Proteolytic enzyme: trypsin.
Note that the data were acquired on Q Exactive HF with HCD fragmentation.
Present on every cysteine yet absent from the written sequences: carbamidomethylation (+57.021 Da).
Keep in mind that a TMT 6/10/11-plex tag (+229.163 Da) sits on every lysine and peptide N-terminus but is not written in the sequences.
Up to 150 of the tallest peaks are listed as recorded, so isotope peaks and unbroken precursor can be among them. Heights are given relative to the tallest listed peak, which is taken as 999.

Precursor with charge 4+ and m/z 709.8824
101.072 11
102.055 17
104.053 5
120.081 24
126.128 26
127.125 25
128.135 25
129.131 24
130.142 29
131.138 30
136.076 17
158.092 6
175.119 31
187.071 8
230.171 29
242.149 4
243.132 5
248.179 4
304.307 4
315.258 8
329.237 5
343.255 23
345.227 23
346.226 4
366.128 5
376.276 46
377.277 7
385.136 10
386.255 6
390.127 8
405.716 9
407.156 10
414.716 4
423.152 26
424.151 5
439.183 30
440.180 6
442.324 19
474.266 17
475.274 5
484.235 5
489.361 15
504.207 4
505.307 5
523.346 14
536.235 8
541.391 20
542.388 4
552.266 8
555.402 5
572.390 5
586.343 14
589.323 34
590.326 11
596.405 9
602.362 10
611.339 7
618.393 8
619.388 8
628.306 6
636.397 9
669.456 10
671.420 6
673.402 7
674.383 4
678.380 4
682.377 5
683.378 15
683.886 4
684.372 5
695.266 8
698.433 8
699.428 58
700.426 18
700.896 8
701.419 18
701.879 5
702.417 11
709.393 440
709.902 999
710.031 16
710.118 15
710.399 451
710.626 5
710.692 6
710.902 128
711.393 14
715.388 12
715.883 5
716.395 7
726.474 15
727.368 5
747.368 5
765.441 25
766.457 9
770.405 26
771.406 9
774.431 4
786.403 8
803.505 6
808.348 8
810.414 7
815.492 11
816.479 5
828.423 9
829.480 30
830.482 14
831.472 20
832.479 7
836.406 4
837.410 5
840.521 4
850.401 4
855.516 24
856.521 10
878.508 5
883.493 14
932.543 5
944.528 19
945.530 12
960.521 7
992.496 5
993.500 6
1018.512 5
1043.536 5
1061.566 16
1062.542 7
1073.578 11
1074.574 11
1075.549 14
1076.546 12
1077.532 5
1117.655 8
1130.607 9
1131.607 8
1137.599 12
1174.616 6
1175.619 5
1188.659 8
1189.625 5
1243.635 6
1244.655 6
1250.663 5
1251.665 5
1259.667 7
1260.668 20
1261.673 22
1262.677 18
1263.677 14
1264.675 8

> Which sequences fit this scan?
1) IVVQGEPGDDFYIITEGTASVLQR [99%]

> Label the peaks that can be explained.
175.119 → y1
602.362 → y5
673.402 → y6
831.472 → y8
960.521 → y9
1061.566 → y10
343.255 → b1
442.324 → b2
541.391 → b3
669.456 → b4
726.474 → b5
855.516 → b6
158.092 → y1-NH3
315.258 → a1
385.136 → internal PGDD
695.266 → internal PGDDFY
101.072 → Imm-Q
102.055 → Imm-E
120.081 → Imm-F
136.076 → Imm-Y
230.171 → tag ion
126.128 → reporter ion
127.125 → reporter ion
128.135 → reporter ion
129.131 → reporter ion
130.142 → reporter ion
131.138 → reporter ion
832.479 → y8 isotope
856.521 → b6 isotope